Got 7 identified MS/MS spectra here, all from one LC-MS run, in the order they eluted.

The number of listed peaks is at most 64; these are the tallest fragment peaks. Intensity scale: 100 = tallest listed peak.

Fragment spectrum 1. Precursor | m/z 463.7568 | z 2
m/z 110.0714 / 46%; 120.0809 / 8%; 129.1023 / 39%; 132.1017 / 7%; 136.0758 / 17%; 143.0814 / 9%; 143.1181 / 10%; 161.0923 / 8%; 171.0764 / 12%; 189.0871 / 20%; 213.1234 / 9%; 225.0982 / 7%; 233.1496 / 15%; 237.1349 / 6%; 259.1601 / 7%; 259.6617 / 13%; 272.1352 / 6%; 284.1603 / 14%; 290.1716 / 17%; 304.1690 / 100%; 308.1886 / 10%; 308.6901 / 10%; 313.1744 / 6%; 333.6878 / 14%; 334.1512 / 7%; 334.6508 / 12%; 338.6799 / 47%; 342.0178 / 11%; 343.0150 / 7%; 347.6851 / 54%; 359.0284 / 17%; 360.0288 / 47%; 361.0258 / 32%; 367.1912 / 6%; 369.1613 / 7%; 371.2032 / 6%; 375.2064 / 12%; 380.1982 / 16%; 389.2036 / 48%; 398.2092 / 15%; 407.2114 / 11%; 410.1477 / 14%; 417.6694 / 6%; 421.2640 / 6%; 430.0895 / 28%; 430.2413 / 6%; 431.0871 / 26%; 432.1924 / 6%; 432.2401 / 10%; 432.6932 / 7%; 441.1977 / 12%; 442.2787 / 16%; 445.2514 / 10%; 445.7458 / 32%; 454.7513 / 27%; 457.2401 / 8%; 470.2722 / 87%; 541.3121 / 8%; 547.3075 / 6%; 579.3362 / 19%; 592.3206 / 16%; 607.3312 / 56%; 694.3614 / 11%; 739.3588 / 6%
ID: RDVVHSTL
Confidence: 0.99
Matched intensity: 52%
Backbone bonds with an ion: 6 of 7
Protein: tRNA methyltransferase 10 homolog A (TRMT10A, Q8TBZ6)
Location: 94-101
Taxon: Homo sapiens
Precursor neutral mass: 925.499 Da
Residues whose order the peaks leave open: R1-D2
Annotated peaks:
304.1690  b5++
470.2722  b4
607.3312  b5
347.6851  b6++
389.2036  b7-H2O++
338.6799  b6-H2O++
110.0714  imm H
454.7513  precursor-H2O++
189.0871  internal ST
579.3362  a5
442.2787  a4
233.1496  y2
398.2092  b7++
171.0764  internal ST-H2O
694.3614  b6
457.2401  y4
161.0923  internal ST-CO
132.1017  y1
225.0982  internal HS
371.2032  b3
272.1352  b2
237.1349  internal VH

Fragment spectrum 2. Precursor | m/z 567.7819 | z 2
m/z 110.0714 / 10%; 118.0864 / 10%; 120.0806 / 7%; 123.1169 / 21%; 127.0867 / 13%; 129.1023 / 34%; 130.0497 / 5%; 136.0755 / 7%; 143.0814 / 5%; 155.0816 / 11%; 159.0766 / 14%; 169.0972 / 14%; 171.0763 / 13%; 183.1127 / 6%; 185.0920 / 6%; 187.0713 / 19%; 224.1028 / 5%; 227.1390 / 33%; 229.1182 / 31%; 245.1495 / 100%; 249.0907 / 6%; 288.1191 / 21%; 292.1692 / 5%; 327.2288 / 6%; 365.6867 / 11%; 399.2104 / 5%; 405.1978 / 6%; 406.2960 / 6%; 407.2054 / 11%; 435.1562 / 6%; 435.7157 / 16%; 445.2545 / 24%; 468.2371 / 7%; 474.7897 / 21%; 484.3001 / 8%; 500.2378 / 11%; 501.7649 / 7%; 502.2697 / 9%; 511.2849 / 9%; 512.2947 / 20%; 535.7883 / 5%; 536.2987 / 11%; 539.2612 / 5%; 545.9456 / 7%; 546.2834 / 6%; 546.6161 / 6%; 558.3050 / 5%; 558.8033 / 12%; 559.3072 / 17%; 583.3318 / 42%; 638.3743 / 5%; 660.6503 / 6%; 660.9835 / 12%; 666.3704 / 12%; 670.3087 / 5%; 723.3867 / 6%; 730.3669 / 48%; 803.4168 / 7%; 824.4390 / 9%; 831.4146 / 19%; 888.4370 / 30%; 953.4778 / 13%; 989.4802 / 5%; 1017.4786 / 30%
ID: RQNLAM[Oxidation]TGEV
Confidence: 0.99
Matched intensity: 42%
Backbone bonds with an ion: 7 of 9
Protein: Lon protease homolog, mitochondrial (LONP1, P36776)
Location: 874-883
Taxon: Homo sapiens
Precursor neutral mass: 1133.549 Da
Residues whose order the peaks leave open: R1-N3
Annotated peaks:
730.3669  b6
583.3318  b5
229.1182  y2-H2O
888.4370  b8
1017.4786  b9
288.1191  internal TGE
512.2947  b4
831.4146  b7
435.7157  b8-H2O++
953.4778  b9-CH4SO
666.3704  b6-CH4SO
500.2378  b9-H2O++
365.6867  b6++
407.2054  b7-H2O++
118.0864  y1
824.4390  b8-CH4SO
484.3001  a4
803.4168  a7
405.1978  y4
435.1562  internal M[Oxidation]TGE
989.4802  a9
399.2104  b3
292.1692  b5++

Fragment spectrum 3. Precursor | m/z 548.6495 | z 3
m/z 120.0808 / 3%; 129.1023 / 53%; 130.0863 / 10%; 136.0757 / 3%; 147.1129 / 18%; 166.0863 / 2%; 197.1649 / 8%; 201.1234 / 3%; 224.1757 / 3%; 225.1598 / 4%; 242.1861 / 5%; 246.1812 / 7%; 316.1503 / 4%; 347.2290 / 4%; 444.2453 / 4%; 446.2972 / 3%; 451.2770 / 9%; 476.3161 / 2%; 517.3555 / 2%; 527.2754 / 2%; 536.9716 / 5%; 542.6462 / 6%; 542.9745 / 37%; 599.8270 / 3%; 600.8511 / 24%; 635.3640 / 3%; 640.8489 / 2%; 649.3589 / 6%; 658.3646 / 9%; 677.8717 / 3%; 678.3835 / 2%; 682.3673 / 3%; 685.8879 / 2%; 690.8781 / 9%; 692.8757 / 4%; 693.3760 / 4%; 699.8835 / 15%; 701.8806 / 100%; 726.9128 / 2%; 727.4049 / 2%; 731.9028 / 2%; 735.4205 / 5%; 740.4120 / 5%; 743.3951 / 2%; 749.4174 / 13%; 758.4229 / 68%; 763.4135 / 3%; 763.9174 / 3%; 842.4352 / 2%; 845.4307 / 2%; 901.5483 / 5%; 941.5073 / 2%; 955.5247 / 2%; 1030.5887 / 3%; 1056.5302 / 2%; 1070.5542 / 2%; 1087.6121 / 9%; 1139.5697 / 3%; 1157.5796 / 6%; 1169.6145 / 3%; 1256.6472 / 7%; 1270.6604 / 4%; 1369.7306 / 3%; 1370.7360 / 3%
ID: KLSDIGEGIREVTVK
Confidence: 0.99
Matched intensity: 82%
Backbone bonds with an ion: 11 of 14
Protein: Lipoamide acyltransferase component of branched-chain alpha-keto acid dehydrogenase complex, mitochondrial (DBT, P11182)
Location: 68-82
Taxon: Homo sapiens
Precursor neutral mass: 1642.927 Da
Residues whose order the peaks leave open: G8-E11
Annotated peaks:
701.8806  y13++
758.4229  y14++
129.1023  y1-H2O
542.9745  precursor-NH3+++
600.8511  y11++
147.1129  y1
699.8835  b13++
749.4174  b14++
130.0863  y1-NH3
1087.6121  y10
658.3646  y12++
451.2770  y8++
690.8781  b13-H2O++
246.1812  y2
542.6462  precursor-H2O+++
649.3589  b12++
901.5483  y8
740.4120  b14-H2O++
242.1861  b2
693.3760  y13-H2O++ M+1
692.8757  y13-H2O++
316.1503  internal LSD
444.2453  b4
347.2290  y3
225.1598  b2-NH3
201.1234  internal LS
224.1757  b2-H2O
599.8270  b11++
446.2972  y4
1030.5887  y9
743.3951  b7
640.8489  b12-NH3++

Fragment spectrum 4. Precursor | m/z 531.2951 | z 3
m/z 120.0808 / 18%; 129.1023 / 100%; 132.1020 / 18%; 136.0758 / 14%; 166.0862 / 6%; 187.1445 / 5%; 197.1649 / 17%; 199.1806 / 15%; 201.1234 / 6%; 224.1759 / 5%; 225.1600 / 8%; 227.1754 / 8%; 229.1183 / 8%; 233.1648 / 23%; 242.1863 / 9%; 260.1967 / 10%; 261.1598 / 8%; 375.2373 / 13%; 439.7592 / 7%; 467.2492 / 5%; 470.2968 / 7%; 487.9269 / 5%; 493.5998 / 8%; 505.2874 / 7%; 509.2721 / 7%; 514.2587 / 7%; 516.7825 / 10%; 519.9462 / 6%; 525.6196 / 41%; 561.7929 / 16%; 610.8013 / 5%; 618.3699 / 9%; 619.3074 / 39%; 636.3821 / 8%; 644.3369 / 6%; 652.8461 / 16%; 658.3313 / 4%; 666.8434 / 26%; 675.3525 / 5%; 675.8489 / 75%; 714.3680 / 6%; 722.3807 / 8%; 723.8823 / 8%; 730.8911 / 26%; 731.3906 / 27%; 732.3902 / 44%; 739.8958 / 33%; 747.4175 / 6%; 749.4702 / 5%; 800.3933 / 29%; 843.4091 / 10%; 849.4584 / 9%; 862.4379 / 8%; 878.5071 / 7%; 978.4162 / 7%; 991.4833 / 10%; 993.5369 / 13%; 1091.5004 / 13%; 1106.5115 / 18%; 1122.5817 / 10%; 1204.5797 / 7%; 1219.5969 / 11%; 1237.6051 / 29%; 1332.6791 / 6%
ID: KLLDEDEIRGYKL
Confidence: 0.99
Matched intensity: 58%
Backbone bonds with an ion: 10 of 12
Protein: 17S U2 SnRNP complex component HTATSF1 (HTATSF1, O43719)
Location: 199-211
Taxon: Homo sapiens
Precursor neutral mass: 1590.863 Da
Residues whose order the peaks leave open: R9-Y11
Annotated peaks:
675.8489  y11++
732.3902  y12++
525.6196  precursor-NH3+++
619.3074  y10++
1237.6051  y10
731.3906  b12++ M+1
730.8911  b12++
666.8434  b11++
132.1020  y1
561.7929  y9++
199.1806  internal LL-CO
136.0758  imm Y
993.5369  y8
375.2373  y6++
1219.5969  y10-H2O
1122.5817  y9
843.4091  b7
260.1967  y2
242.1863  b2
723.8823  y12-NH3++
227.1754  internal LL
229.1183  internal LD
225.1600  b2-NH3
722.3807  b12-NH3++
636.3821  y5
505.2874  internal RGYK
439.7592  y7++
878.5071  y7
470.2968  b4
514.2587  internal DEIR
714.3680  b6
1332.6791  b11
201.1234  internal LD-CO
749.4702  y6
224.1759  b2-H2O
658.3313  b11-NH3++

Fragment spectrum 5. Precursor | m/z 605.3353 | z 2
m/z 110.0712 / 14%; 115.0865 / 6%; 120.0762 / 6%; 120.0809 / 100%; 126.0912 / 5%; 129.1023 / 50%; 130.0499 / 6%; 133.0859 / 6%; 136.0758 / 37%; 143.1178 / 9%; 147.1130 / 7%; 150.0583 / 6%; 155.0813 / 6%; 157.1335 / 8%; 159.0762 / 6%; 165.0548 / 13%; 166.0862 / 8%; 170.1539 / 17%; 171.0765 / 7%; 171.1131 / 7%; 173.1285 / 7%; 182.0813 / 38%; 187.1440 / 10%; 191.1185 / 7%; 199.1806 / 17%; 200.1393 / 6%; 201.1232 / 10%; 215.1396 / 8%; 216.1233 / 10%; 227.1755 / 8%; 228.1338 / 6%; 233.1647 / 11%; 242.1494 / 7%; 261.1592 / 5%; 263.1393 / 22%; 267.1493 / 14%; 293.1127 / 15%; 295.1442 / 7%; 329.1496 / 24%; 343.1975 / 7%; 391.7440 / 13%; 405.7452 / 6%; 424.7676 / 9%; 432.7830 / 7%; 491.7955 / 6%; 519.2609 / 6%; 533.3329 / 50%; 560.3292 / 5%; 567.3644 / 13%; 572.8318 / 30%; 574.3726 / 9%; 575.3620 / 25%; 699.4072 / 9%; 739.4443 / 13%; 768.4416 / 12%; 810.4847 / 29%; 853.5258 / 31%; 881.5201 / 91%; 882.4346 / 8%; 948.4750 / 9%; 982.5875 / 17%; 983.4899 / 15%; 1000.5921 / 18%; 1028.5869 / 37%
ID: ILAREGVAAFY
Confidence: 0.99
Matched intensity: 48%
Backbone bonds with an ion: 5 of 10
Protein: Mitochondrial adenyl nucleotide antiporter SLC25A25 (SLC25A25, Q6KCM7)
Location: 326-336
Taxon: Homo sapiens
Precursor neutral mass: 1208.656 Da
Residues whose order the peaks leave open: A3-V7
Annotated peaks:
120.0809  imm F
881.5201  b9
182.0813  y1
1028.5869  b10
136.0758  imm Y
853.5258  a9
810.4847  b8
329.1496  y2
1000.5921  a10
199.1806  a2
983.4899  y9
739.4443  b7
143.1178  internal VA-CO
227.1755  b2
171.1131  internal VA
242.1494  internal VAA
405.7452  b8++
228.1338  internal GVA

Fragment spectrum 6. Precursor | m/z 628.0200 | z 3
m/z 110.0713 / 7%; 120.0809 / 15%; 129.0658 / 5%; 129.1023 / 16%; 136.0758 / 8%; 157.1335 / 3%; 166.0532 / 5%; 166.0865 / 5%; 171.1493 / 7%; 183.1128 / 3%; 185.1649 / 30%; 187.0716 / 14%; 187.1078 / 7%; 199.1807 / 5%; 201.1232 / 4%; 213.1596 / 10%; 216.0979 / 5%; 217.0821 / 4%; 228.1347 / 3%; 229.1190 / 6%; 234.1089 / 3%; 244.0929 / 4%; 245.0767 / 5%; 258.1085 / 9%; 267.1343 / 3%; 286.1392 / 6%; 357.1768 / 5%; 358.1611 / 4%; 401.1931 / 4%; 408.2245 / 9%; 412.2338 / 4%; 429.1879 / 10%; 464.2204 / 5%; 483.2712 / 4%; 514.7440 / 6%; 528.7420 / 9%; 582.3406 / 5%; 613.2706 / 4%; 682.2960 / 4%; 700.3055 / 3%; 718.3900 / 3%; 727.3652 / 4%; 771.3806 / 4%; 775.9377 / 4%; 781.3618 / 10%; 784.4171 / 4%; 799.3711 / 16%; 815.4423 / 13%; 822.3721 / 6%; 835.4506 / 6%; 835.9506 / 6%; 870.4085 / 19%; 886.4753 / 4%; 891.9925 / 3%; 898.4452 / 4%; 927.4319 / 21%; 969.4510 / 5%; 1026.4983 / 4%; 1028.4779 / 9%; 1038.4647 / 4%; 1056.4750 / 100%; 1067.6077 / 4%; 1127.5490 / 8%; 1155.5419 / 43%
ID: VLDELKVAQAPWKAVNT
Confidence: 0.90
Matched intensity: 18%
Backbone bonds with an ion: 6 of 16
Protein: Carbamoyl-phosphate synthase [ammonia], mitochondrial (CPS1, P31327)
Location: 1095-1111
Taxon: Homo sapiens
Precursor neutral mass: 1881.038 Da
Residues whose order the peaks leave open: D3-Q9, W12-V15, N16-T17
Annotated peaks:
185.1649  a2
815.4423  y7
213.1596  b2
408.2245  y7++
835.9506  y15++ M+1
835.4506  y15++
216.0979  y2-H2O
1067.6077  b10
886.4753  y8
217.0821  y2-NH3
891.9925  y16++
234.1089  y2
718.3900  y6

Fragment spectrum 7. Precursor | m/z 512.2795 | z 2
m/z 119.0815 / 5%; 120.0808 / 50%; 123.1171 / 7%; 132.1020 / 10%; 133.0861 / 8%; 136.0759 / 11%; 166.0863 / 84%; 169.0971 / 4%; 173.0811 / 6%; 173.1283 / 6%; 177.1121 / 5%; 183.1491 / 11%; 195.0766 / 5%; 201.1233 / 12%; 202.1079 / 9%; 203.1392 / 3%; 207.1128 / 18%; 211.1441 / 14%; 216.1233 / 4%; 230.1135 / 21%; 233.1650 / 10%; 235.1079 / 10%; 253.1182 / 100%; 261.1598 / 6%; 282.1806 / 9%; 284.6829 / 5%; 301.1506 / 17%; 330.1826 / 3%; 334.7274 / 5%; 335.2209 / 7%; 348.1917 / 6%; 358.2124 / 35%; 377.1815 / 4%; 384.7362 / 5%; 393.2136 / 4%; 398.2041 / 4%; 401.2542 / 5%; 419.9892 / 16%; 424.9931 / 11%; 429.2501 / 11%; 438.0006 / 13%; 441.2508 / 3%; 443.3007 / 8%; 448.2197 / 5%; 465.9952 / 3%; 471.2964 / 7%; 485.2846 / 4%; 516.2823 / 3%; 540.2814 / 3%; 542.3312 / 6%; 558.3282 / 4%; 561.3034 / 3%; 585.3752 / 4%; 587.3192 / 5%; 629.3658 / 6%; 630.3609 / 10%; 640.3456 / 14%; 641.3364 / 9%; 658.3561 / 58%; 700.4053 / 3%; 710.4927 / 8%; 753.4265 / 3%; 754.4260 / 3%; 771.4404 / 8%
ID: TQAPIFISF
Confidence: 0.99
Matched intensity: 68%
Backbone bonds with an ion: 6 of 8
Protein: Mitochondrial inner membrane protein OXA1L (OXA1L, Q15070)
Location: 222-230
Taxon: Homo sapiens
Precursor neutral mass: 1022.544 Da
Residues whose order the peaks leave open: T1-Q2, I5-F6
Annotated peaks:
253.1182  y2
166.0863  y1
658.3561  b6
120.0808  imm F
358.2124  internal PIF
230.1135  b2
301.1506  b3
211.1441  internal PI
640.3456  b6-H2O
201.1233  internal IS
429.2501  internal APIF
183.1491  internal PI-CO
235.1079  y2-H2O
630.3609  a6
233.1650  internal IF-CO
282.1806  internal API
771.4404  b7
471.2964  internal PIFI
261.1598  internal IF
173.1283  internal IS-CO
348.1917  y3-H2O
558.3282  internal PIFIS
398.2041  b4
169.0971  internal AP
753.4265  b7-H2O

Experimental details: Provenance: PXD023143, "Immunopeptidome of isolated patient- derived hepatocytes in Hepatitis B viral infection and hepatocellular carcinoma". The sample was prepared from Homo sapiens. No protease digestion was performed before the peptides were measured. Acquisition: HCD on Orbitrap Fusion Lumos.